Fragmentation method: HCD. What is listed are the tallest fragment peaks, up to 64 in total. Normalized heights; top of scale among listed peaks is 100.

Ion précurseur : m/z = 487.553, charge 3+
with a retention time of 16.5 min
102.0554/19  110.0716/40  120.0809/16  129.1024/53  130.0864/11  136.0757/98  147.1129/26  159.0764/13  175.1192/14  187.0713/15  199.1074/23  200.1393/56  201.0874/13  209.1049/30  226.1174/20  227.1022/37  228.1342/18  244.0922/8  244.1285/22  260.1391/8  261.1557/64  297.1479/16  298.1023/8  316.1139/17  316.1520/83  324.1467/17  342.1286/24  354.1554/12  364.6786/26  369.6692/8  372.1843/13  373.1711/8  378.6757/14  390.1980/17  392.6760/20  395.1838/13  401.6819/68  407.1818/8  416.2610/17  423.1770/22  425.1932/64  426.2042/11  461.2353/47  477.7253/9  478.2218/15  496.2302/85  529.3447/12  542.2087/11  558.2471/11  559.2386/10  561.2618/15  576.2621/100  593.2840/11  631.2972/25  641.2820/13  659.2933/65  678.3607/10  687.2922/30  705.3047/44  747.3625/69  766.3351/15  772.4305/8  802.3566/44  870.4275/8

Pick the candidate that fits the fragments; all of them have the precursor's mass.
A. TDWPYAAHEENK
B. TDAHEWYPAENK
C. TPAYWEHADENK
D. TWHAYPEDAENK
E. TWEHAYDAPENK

D fits best. b and y ion matches: 3 for A, 4 for B, 5 for C, 12 for D and 4 for E.

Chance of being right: 99%
Ions assigned: y5+ = 576.2621; immonium Y = 136.0757; b4+ = 496.2302; y7++ = 401.6819; b5+ = 659.2933; y2+ = 261.1557; b3+ = 425.1932; y1-H2O+ = 129.1024; y4+ = 461.2353; y7+ = 802.3566; y6+ = 705.3047; immonium H = 110.0716; internal PE = 227.1022; y6-H2O+ = 687.2922; internal HA = 209.1049; y1+ = 147.1129; a5+ = 631.2972; internal PED = 342.1286; internal PE-CO = 199.1074; y2-NH3+ = 244.1285; y7-H2O++ = 392.6760; immonium E = 102.0554; y3+ = 390.1980; internal EDA = 316.1139; internal WH = 324.1467; internal DA = 187.0713; b4-H2O+ = 478.2218; b6++ = 378.6757; b5-H2O+ = 641.2820; internal WHA = 395.1838; y3-H2O+ = 372.1843; internal AE = 201.0874; internal DA-CO = 159.0764; y1-NH3+ = 130.0864; internal PEDAE = 542.2087; y5-H2O+ = 558.2471; y5-NH3+ = 559.2386; b6-H2O++ = 369.6692; a2+ = 260.1391; internal EN = 244.0922; b3-H2O+ = 407.1818; internal EDA-H2O = 298.1023; y3-NH3+ = 373.1711